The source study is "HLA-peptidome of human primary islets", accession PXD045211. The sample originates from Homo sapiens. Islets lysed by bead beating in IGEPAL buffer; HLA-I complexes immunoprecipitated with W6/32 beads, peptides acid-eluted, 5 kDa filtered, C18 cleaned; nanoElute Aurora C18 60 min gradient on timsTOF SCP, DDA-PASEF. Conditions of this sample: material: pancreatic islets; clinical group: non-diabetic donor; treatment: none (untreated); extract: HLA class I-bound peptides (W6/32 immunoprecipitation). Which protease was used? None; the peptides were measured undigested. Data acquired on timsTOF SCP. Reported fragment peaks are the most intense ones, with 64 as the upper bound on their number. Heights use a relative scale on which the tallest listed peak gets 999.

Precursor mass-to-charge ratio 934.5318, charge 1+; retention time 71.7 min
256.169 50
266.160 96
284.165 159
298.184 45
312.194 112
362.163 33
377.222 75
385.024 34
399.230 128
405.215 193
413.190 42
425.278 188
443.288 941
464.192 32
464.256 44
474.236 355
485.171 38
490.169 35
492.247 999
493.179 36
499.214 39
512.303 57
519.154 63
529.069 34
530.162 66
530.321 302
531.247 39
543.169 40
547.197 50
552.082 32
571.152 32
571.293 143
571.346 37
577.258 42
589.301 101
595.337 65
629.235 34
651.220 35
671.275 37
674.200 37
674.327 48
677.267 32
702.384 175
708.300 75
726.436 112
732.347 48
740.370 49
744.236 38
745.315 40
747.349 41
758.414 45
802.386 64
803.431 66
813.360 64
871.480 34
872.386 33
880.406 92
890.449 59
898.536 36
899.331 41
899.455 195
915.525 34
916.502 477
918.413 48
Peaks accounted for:
y4 443.29
y5 +S 530.32
y7 +PV 726.44
b4 405.22
b5 +S 492.25
b6 +P 589.30
b7 +L 702.38
b8 +T 803.43
y4-H2O 425.28
b5-H2O 474.24
b6-H2O 571.29
a4 377.22
a5 464.26
PVS internal 284.17
PLT internal 312.19
SPLT internal 399.23
Putative peptide: [Gln->pyro-Glu]-QPPVSPLTL - 55%; alternatively FSVASPLTL - 45%
Precursor neutral mass: 933.525 Da